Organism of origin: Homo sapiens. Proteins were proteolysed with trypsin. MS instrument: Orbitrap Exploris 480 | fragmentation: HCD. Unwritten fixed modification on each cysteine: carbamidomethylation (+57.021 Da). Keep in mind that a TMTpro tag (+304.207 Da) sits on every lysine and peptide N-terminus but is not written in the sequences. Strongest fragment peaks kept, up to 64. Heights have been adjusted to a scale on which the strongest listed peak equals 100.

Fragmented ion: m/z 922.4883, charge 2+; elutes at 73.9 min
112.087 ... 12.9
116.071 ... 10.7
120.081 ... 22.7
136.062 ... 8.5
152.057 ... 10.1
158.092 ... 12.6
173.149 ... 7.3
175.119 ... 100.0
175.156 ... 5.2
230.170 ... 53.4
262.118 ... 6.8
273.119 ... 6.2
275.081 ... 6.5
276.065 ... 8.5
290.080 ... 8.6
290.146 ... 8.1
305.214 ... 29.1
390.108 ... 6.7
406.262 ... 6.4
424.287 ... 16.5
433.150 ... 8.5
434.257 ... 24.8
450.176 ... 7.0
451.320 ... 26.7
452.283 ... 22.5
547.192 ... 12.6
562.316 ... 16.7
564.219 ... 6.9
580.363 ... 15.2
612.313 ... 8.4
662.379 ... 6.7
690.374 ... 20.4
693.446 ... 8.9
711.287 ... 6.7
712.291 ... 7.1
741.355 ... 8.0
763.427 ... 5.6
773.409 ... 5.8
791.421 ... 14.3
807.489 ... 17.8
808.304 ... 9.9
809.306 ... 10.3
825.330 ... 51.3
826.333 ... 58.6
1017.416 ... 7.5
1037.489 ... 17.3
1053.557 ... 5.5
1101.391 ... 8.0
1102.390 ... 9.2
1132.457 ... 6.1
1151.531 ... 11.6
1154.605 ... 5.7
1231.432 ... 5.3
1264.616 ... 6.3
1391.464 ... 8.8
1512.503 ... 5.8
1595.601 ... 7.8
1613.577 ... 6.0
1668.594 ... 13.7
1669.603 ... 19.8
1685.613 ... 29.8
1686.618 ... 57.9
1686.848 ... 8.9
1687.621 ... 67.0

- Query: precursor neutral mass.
  1842.962 Da; that is (m/z − 1.00728) times 2.

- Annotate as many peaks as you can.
  451.320  y1 +K
580.363  y2 +E
693.446  y3 +L
807.489  y4 +N
1053.557  y6 +MD
1154.605  y7 +T
434.257  b1 +E
562.316  b2 +Q
690.374  b3 +Q
791.421  b4 +T
1037.489  b6 +MD
1151.531  b7 +N
1264.616  b8 +L
773.409  b4-H2O
406.262  a1
662.379  a3
763.427  a4
305.214  whole tag

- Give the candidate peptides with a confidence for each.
  EQQTMDNLEK
Probability: 0.99

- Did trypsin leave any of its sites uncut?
  Zero.

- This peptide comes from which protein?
  Tripartite motif-containing protein 55 (TRIM55, Q9BYV6), residues 13 to 22.

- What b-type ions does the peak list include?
  b1, b2, b3, b4, b6, b7 and b8.